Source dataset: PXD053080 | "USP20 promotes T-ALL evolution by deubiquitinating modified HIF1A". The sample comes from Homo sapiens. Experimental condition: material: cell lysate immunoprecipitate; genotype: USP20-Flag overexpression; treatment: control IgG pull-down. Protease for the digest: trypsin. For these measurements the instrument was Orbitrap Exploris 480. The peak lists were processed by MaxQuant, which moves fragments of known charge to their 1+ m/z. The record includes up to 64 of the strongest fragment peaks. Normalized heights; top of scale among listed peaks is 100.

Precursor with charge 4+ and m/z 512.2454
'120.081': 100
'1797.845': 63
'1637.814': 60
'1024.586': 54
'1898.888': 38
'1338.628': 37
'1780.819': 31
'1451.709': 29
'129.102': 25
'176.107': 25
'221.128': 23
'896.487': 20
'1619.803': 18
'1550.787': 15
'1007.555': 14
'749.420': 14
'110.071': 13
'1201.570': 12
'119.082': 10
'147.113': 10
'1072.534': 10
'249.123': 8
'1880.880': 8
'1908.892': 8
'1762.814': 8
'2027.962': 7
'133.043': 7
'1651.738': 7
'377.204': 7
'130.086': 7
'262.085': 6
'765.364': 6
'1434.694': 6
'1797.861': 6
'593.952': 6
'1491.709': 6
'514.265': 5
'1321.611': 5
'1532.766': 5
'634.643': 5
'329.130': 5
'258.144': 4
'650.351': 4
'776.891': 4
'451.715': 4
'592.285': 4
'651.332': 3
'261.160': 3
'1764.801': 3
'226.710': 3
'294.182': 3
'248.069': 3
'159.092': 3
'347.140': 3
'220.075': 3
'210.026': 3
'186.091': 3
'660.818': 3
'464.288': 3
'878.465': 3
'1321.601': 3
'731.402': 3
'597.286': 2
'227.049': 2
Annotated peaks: H immonium at 110.071; F immonium at 120.081; y1-H2O at 129.102; y1-NH3 at 130.086; C(cam) immonium at 133.043; y1 at 147.113; int C[Carbamidomethyl]S-CO at 220.075; a2 at 221.128; int C[Carbamidomethyl]S at 248.069; b2 at 249.123; y2-H2O at 258.144; int TC[Carbamidomethyl] at 262.085; int C[Carbamidomethyl]SV-H2O at 329.130; int C[Carbamidomethyl]SV at 347.140; y3 at 377.204; y7 2+ at 451.715; y4 at 514.265; y10-H2O 2+ at 592.285; y11-H2O 2+ at 660.818; y6 at 765.364; y9 at 1072.534; y10 at 1201.570; y11-NH3 at 1321.601; y11 at 1338.628; y12-NH3 at 1434.694; y12 at 1451.709; y13-H2O at 1532.766; y13 at 1550.787; y14-H2O at 1619.803; y14 at 1637.814; y15-NH3 at 1780.819; y15 at 1797.845; y16-H2O at 1880.880; y16 at 1898.888
Likeliest peptide: FTC[Carbamidomethyl]SVLHEGLHNHHTEK
Estimated probability: 99%
Modified residues: carbamidomethylation on C3
Matched intensity: 71%
Bond coverage: 13 of 16
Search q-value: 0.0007
Observed mass: 2044.952 Da
Cleavage: one end was not made by the enzyme
Stretches of unproven order: G9-L10, N12-H13, T15-E16